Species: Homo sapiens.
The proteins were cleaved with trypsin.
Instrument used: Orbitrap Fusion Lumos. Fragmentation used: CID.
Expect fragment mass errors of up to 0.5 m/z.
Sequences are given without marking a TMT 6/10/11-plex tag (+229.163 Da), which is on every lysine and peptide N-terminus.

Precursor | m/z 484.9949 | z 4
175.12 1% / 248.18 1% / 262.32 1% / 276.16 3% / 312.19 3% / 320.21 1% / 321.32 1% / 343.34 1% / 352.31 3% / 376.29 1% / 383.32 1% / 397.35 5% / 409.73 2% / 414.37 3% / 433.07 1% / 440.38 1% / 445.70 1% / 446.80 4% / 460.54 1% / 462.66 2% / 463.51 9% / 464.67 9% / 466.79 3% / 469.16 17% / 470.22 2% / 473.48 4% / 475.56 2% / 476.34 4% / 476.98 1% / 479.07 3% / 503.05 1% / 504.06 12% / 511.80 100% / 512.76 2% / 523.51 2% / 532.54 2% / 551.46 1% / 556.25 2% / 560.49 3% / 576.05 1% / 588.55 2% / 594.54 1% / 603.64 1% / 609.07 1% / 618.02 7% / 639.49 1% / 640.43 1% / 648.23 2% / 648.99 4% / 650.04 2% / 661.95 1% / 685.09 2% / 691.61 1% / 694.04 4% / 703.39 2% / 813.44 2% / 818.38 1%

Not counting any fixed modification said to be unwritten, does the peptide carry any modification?
Yes. The peptide carries the following: oxidation on M11.

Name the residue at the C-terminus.
Residue: arginine (R).

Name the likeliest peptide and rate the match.
LAHGGQVNLDM(+15.99)EDHR
ID confidence: 99%

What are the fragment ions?
m/z 276.16: b(3)(2+)
m/z 312.19: y(2)
m/z 352.31: y(5)(2+)
m/z 414.37: b(2)
m/z 446.80: b(7)(2+)
m/z 504.06: b(8)(2+)
m/z 560.49: b(9)(2+)
m/z 618.02: b(10)(2+)
m/z 694.04: y(12)(2+)

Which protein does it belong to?
NSFL1 cofactor p47 (NSFL1C, Q9UNZ2), residues 225 to 239.

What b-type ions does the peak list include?
b2, b3, b7, b8, b9 and b10.

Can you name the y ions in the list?
y2, y5 and y12.